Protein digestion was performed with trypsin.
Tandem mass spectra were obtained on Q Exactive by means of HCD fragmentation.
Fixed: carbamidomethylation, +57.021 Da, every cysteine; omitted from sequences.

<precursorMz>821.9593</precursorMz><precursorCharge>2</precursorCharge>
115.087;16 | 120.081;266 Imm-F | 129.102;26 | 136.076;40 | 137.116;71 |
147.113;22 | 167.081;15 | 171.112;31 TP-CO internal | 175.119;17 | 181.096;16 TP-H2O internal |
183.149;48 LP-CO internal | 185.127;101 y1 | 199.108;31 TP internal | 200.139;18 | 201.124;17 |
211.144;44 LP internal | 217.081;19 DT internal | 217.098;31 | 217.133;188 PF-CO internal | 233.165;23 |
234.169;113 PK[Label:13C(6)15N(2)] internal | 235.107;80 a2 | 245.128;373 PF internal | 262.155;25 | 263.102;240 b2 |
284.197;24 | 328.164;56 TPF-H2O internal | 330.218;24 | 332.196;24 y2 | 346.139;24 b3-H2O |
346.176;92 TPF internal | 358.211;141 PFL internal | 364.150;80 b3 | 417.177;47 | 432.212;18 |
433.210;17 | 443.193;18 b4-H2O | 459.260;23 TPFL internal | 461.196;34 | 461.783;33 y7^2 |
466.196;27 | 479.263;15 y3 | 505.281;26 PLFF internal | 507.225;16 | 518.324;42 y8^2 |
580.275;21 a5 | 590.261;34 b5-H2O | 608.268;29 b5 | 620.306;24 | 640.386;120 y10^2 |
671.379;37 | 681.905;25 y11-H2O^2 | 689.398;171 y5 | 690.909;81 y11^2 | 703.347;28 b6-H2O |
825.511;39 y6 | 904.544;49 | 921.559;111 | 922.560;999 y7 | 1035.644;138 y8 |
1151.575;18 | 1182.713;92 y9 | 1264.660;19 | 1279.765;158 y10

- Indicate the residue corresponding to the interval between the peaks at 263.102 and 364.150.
  Gap of 101.048 observed, consistent with residue mass 101.048 for threonine (T).

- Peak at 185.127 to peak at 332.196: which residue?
  A gap of 147.069 fits phenylalanine (F), residue mass 147.068.

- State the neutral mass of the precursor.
  1641.904 Da = 2 × (m/z − 1.00728).

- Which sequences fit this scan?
  FDTPFLPK[Label:13C(6)15N(2)]PLFFR[Label:13C(6)15N(4)]
Confidence: high

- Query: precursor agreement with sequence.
  theoretical_mz=821.9592; error=+0.1 ppm.

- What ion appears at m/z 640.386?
  Identity of m/z 640.386: y10^2 - the last 10 residues (PFLPKPLFFR), charge 2+.